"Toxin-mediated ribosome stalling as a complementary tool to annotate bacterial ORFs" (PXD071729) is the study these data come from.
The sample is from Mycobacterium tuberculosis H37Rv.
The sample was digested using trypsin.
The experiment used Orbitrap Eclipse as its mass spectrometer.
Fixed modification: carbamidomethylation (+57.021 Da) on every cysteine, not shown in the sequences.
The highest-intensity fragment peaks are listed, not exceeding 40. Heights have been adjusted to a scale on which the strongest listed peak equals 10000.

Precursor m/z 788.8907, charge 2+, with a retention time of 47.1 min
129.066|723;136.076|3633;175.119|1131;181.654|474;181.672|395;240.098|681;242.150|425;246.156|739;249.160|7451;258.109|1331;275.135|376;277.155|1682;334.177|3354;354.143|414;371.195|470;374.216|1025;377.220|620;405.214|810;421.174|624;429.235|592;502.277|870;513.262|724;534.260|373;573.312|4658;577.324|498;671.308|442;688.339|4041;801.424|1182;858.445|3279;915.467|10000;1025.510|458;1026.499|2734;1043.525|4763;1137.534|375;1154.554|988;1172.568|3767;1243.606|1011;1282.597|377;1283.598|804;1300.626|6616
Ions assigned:
129.066: GA internal
136.076: Imm-Y
175.119: y1
240.098: EQ-H2O internal
242.150: IGA internal
246.156: y2
249.160: a2
258.109: EQ internal
277.155: b2
334.177: b3
371.195: IGAE internal
374.216: y3
377.220: a4
405.214: b4
502.277: y4
513.262: y10-H2O++
534.260: b5
573.312: y5
671.308: y6-NH3
688.339: y6
801.424: y7
858.445: y8
915.467: y9
1025.510: y10-H2O
1026.499: y10-NH3
1043.525: y10
1154.554: y11-H2O
1172.568: y11
1243.606: y12
1283.598: y13-NH3
1300.626: y13
Best hit: YIGAEQGGIDAQQAR
Posterior probability: 99%
Other contenders: none in contention
Elemental formula: C66H105N21O24; Share of listed intensity explained: 94%; Bond coverage: 13 of 14; From protein: Putative monooxygenase Rv1533 (Rv1533, O06179); Neutral mass: 1575.767 Da